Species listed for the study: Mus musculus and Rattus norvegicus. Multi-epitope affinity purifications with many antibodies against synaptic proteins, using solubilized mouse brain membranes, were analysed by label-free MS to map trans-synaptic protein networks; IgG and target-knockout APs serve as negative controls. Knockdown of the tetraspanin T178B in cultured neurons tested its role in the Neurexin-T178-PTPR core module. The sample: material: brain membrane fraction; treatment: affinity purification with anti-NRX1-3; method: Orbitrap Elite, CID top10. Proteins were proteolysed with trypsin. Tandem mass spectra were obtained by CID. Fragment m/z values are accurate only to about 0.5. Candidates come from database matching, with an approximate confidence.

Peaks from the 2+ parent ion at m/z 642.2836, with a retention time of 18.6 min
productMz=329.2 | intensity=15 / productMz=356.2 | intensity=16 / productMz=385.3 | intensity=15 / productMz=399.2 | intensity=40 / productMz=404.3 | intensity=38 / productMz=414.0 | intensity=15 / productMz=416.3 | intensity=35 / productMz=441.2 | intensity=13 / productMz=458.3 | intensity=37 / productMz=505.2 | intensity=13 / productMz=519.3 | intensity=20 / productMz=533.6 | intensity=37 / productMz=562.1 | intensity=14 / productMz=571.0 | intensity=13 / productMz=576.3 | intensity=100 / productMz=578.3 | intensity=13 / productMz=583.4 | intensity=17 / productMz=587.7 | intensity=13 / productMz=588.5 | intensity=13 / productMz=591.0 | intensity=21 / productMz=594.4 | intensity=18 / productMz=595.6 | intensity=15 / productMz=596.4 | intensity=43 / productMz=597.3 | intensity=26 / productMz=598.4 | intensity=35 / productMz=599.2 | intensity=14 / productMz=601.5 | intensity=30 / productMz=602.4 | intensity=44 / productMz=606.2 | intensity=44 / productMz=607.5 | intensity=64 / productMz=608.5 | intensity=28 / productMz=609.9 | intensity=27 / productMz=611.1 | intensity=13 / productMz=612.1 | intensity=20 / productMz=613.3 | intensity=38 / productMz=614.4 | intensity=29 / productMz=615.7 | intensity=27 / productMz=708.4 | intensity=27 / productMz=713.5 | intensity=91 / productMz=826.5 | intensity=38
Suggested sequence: (+27.99)-GDQELHGDQTR
Confidence: 75%
Also possible: none found
Precursor neutral mass: 1282.553 Da
Fragment matches:
productMz=329.2 | intensity=15 | ion=b3 / productMz=356.2 | intensity=16 | ion=? / productMz=385.3 | intensity=15 | ion=? / productMz=399.2 | intensity=40 | ion=? / productMz=404.3 | intensity=38 | ion=y3 / productMz=414.0 | intensity=15 | ion=y7(2+) / productMz=416.3 | intensity=35 | ion=? / productMz=441.2 | intensity=13 | ion=b4-17 / productMz=458.3 | intensity=37 | ion=b4 / productMz=505.2 | intensity=13 | ion=? / productMz=519.3 | intensity=20 | ion=y4 / productMz=533.6 | intensity=37 | ion=? / productMz=562.1 | intensity=14 | ion=? / productMz=571.0 | intensity=13 | ion=? / productMz=576.3 | intensity=100 | ion=y5 / productMz=578.3 | intensity=13 | ion=? / productMz=583.4 | intensity=17 | ion=? / productMz=587.7 | intensity=13 | ion=? / productMz=588.5 | intensity=13 | ion=? / productMz=591.0 | intensity=21 | ion=? / productMz=594.4 | intensity=18 | ion=? / productMz=595.6 | intensity=15 | ion=? / productMz=596.4 | intensity=43 | ion=? / productMz=597.3 | intensity=26 | ion=? / productMz=598.4 | intensity=35 | ion=? / productMz=599.2 | intensity=14 | ion=? / productMz=601.5 | intensity=30 | ion=? / productMz=602.4 | intensity=44 | ion=? / productMz=606.2 | intensity=44 | ion=? / productMz=607.5 | intensity=64 | ion=? / productMz=608.5 | intensity=28 | ion=? / productMz=609.9 | intensity=27 | ion=? / productMz=611.1 | intensity=13 | ion=? / productMz=612.1 | intensity=20 | ion=? / productMz=613.3 | intensity=38 | ion=? / productMz=614.4 | intensity=29 | ion=? / productMz=615.7 | intensity=27 | ion=? / productMz=708.4 | intensity=27 | ion=b6 / productMz=713.5 | intensity=91 | ion=y6 / productMz=826.5 | intensity=38 | ion=y7